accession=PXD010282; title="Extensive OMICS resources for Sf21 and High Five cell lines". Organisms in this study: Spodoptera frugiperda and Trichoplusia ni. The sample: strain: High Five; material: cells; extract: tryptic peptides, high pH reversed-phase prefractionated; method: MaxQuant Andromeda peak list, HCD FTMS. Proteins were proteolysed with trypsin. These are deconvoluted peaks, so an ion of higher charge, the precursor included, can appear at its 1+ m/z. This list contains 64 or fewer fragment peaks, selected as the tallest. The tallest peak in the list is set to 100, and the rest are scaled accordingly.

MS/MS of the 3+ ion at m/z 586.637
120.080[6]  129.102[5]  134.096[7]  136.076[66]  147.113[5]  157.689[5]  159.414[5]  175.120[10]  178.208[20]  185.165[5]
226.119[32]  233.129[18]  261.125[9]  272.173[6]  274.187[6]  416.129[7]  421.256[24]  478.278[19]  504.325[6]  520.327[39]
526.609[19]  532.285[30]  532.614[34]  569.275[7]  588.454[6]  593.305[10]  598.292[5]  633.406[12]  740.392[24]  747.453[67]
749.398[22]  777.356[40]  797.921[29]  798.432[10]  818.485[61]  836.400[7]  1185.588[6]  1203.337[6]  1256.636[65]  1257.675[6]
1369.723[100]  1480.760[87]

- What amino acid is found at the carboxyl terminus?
  R, arginine.

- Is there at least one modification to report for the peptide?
  No, there is none to report.

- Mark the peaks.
  175.120,y1+
274.187,y2+
421.256,y3+
520.327,y4+
633.406,y5+
747.453,y6+
818.485,y7+
478.278,y8++
1185.588,y10+
593.305,y10++
1256.636,y11+
1369.723,y12+
749.398,y13++
797.921,y14++
532.285,y14+++
261.125,b2+
1480.760,y13-NH3+
740.392,y13-H2O++
233.129,a2+
226.119,internal PQ
120.080,immonium F
136.076,immonium Y

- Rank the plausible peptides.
  YPQLADDHANIVFVR, 99%